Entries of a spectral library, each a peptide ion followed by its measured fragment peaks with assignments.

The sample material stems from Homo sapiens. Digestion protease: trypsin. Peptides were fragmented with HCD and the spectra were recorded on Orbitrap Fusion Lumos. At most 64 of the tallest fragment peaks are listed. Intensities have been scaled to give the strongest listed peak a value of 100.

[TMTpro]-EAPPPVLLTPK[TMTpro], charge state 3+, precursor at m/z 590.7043
(548.372,100%) y2
(505.294,72%) b2
(301.677,66%)
(350.203,60%)
(451.319,47%) y1
(895.519,42%) b6
(398.729,32%)
(692.425,23%)
(646.409,21%)
(602.346,19%) b3
(274.690,18%) y2++
(649.420,16%) y3
(448.264,15%)
(846.469,13%)
(719.425,13%)
(1008.602,12%) b7
(595.373,12%)
(777.448,10%)
(305.214,10%) intact tag
(346.716,9%)
(434.257,9%) b1
(805.963,9%)
(523.319,8%)
(391.233,8%) internal-PPPV
(136.075,8%)
(388.287,8%)
(288.202,7%)
(230.170,7%)
(418.298,7%)
(808.970,6%)
(531.382,6%)
(423.738,6%)
(832.509,6%)
(504.316,6%) internal-PPPVL
(538.352,6%)
(747.395,5%)
(1008.515,5%)
(215.138,5%) internal-LT
(487.283,5%) b2-H2O
(762.503,5%) y4
(363.238,5%)
(937.479,5%)
(807.967,5%)
(564.404,5%)
(1045.629,4%)
(805.464,4%)
(903.545,4%)
(770.440,4%)
(893.435,4%)
(683.409,4%)
(582.360,4%)
(587.840,4%)
(227.175,4%) internal-LL
(294.180,4%) internal-PPV
(120.080,3%)
(328.222,3%) internal-LLT
(803.457,3%)
(648.388,3%)
(1079.552,3%)
(631.409,3%) y3-H2O
(744.492,3%) y4-H2O
(323.224,3%)
(233.180,3%)
(727.430,3%)
Match confidence: 0.99

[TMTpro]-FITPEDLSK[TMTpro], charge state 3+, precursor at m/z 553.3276
(538.351,100%) y2
(666.413,85%) b3
(451.319,84%) y1
(576.367,68%)
(342.128,64%) internal-PED
(136.075,54%)
(565.365,51%) b2
(452.282,42%) b1
(739.430,40%)
(1007.533,31%) b6
(120.080,30%) imm. F
(305.214,24%) intact tag
(463.283,21%)
(648.400,20%) b3-H2O
(766.461,18%) y4
(853.471,18%)
(742.846,18%)
(418.298,16%)
(825.469,15%)
(651.434,15%) y3
(404.282,14%)
(227.102,14%) internal-PE
(513.312,13%)
(677.397,13%)
(199.107,13%) internal-TP
(558.356,13%)
(760.450,12%)
(230.169,12%)
(388.287,11%)
(406.261,11%)
(548.372,11%)
(278.113,11%)
(201.123,10%) internal-LS
(254.149,10%)
(178.323,10%)
(376.251,10%)
(622.387,10%)
(824.465,9%)
(183.112,9%) internal-LS-H2O
(564.404,9%)
(386.734,9%)
(301.150,9%)
(676.394,8%)
(632.392,8%)
(728.848,8%)
(612.805,7%)
(707.404,7%)
(517.365,7%)
(424.287,7%) a1
(678.324,7%)
(649.395,7%)
(233.179,7%)
(638.418,6%) a3
(797.472,6%)
(452.249,6%)
(175.118,6%)
(598.806,6%)
(525.334,6%)
(924.511,6%)
(711.435,5%)
(547.340,5%)
(664.326,5%)
(443.176,5%) internal-TPED
(702.409,5%)
Match confidence: 0.99

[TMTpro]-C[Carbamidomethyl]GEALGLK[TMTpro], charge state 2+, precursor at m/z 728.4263
(1036.520,100%)
(722.345,48%) b4
(451.319,44%) y1
(305.214,42%) intact tag
(621.424,39%) y3
(835.428,38%) b5
(1294.714,33%)
(651.308,33%) b3
(892.450,31%) b6
(230.169,30%)
(1184.633,29%)
(388.287,25%)
(1300.730,24%)
(1035.518,24%)
(700.430,23%)
(1298.724,23%)
(404.282,22%)
(1005.533,20%) b7
(169.133,20%)
(175.118,19%)
(420.241,18%)
(1294.616,17%)
(465.244,17%) b1
(805.544,17%) y5
(564.403,16%) y2
(734.509,16%) y4
(197.128,16%)
(664.324,15%)
(1300.633,13%)
(1298.626,13%)
(289.095,12%)
(1297.724,12%)
(233.179,12%)
(1293.721,11%)
(991.608,11%) y7
(623.313,11%) a3
(893.488,10%)
(271.174,9%)
(1293.620,8%)
(232.176,8%)
(376.287,8%)
(695.885,8%)
(695.383,8%)
(807.434,8%) a5
(1226.684,8%)
(1018.506,7%)
(522.266,7%) b2
(917.477,7%)
(1151.639,7%)
(463.925,7%)
(1019.495,7%)
(1277.594,7%)
(977.538,7%) a7
(694.350,6%) a4
(169.097,6%)
(232.140,6%)
(437.250,6%) a1
(178.324,6%)
(1023.542,5%)
(1322.696,5%)
(444.917,5%)
(274.121,5%)
(563.400,5%)
(730.921,5%)
Match confidence: 0.99

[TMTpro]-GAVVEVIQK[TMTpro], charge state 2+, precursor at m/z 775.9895
(760.450,100%) b5
(859.518,67%) b6
(532.340,59%) b3
(433.272,52%) b2
(631.408,48%) b4
(451.319,45%) y1
(692.461,33%) y3
(579.377,33%) y2
(972.602,28%) b7
(305.213,25%) intact tag
(230.169,24%)
(362.235,20%) b1
(1389.839,19%)
(504.345,17%) a3
(791.529,17%) y4
(920.571,17%) y5
(1019.639,13%) y6
(405.277,12%) a2
(1393.846,12%)
(1100.660,11%) b8
(1395.853,11%)
(233.179,10%)
(732.456,9%) a5
(388.287,9%)
(562.351,9%) y2-NH3
(831.524,8%) a6
(1388.841,7%)
(603.414,6%) a4
(561.367,6%) y2-H2O
(178.320,6%)
(1392.845,5%)
(229.117,5%) internal-VE
(328.185,5%) internal-VVE
(1321.807,5%)
(232.176,4%)
(1246.765,4%)
(323.224,4%)
(944.607,4%) a7
(175.118,4%)
(178.327,4%)
(759.449,3%)
(902.559,3%) y5-H2O
(989.629,3%)
(1118.705,3%) y7
(1318.800,3%)
(334.240,3%) a1
(1189.746,3%) y8
(406.261,3%)
(248.193,3%)
(120.080,2%)
(1372.814,2%)
(427.252,2%) internal-VVEV
(498.291,2%)
(858.515,2%)
(136.075,2%)
(699.379,2%)
(174.152,2%)
(536.337,2%)
(418.297,2%)
(258.144,2%)
(179.169,2%)
(399.222,2%) internal-AVVE
(233.187,2%)
(522.357,2%)
Match confidence: 0.99

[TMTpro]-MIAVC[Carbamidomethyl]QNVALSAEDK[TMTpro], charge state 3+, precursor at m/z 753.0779
(719.444,100%) b4
(620.375,68%) b3
(538.352,61%)
(451.320,53%) y1
(853.457,33%) y5
(804.332,30%)
(879.473,30%) b5
(549.338,24%) b2
(610.825,24%)
(695.389,22%) y3
(566.346,22%) y2
(667.274,20%)
(217.133,19%)
(455.195,18%)
(852.509,17%)
(561.291,17%)
(766.425,17%) y4
(245.128,16%)
(289.096,16%) internal-C[Carbamidomethyl]Q
(305.214,15%) intact tag
(651.435,15%)
(403.139,15%) internal-C[Carbamidomethyl]QN
(195.112,15%)
(689.451,13%)
(1037.577,13%) y7
(436.255,12%) b1
(1121.574,12%) b7
(1259.693,12%)
(861.379,12%)
(230.170,11%)
(765.477,11%)
(358.142,11%)
(998.436,11%)
(388.288,11%)
(386.112,11%)
(510.733,11%)
(1015.572,11%)
(764.326,10%)
(776.337,10%)
(966.540,10%) y6
(167.117,10%)
(418.299,9%)
(901.385,9%)
(707.281,9%)
(243.108,9%) internal-QN
(350.145,9%)
(360.226,9%)
(1007.531,8%) b6
(552.248,8%)
(402.670,8%)
(451.196,8%)
(670.336,8%)
(178.322,7%)
(136.075,7%)
(1032.513,7%)
(233.180,7%)
(323.225,6%)
(1088.662,6%)
(235.118,6%)
(394.736,6%)
(499.722,6%)
(983.988,5%)
(570.221,5%)
(691.449,5%) a4
Match confidence: 0.99